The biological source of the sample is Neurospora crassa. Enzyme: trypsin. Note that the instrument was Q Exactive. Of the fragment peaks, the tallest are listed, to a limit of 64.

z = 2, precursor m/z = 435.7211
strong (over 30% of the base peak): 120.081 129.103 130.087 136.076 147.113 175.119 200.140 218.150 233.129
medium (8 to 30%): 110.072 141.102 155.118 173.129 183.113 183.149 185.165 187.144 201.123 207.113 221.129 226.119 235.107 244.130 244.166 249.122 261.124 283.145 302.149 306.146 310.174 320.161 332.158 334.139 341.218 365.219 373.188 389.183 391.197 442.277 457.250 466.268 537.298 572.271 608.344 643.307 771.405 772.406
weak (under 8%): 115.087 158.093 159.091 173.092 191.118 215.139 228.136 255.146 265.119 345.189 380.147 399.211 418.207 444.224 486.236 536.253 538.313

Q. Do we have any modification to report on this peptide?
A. No modification to report.

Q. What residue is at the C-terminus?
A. Lysine, written K.

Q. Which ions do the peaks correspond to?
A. {"immonium F": 120.081, "immonium Y": 136.076, "y1-H2O": 129.103, "y1": 147.113, "a2": 200.140, "y1-NH3": 130.087, "y2": 310.174, "ADF internal": 334.139, "y5": 643.307, "y3": 457.250, "y4": 572.271, "b2": 228.136}

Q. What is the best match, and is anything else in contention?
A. NIADFYK
Estimated probability: 0.95

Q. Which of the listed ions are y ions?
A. y1, y2, y3, y4 and y5.

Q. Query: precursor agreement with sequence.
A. Error in ppm: -0.8 (calculated m/z 435.7214).